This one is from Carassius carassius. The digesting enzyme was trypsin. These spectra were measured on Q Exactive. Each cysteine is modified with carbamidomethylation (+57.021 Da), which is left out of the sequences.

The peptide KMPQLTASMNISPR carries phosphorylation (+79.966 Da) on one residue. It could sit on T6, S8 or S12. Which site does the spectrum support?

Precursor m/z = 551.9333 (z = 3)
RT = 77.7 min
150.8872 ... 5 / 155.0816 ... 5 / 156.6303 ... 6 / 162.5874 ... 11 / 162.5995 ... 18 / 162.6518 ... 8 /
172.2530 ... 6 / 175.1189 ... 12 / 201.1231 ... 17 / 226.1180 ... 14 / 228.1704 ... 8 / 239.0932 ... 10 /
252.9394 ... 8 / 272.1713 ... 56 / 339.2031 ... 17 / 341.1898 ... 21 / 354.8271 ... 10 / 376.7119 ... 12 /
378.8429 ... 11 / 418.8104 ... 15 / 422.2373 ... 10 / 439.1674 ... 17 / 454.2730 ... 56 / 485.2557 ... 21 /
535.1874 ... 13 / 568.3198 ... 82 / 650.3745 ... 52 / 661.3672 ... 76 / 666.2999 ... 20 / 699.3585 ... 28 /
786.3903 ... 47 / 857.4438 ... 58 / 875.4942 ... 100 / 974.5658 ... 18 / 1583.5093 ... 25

The site that agrees with y3+ at 439.1674 and y5+ at 666.2999 is S12 and not S8. Take y3+ at 439.1674 and y5+ at 666.2999: this evidence fits S12 and not T6. The peptide is KMPQLTASMNIS[Phospho]PR, with the modification on S12.

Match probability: 99%
Annotation: 175.1189: y1+ | 226.1180: int(PQ) | 272.1713: y2+ | 339.2031: int(PQL) | 341.1898: y3-H3PO4+ | 376.7119: b7-H2O++ | 439.1674: y3+ | 454.2730: y4-H3PO4+ | 485.2557: b4+ | 568.3198: y5-H3PO4+ | 666.2999: y5+ | 699.3585: y6-H3PO4+ | 786.3903: y7-H3PO4+ | 857.4438: b8+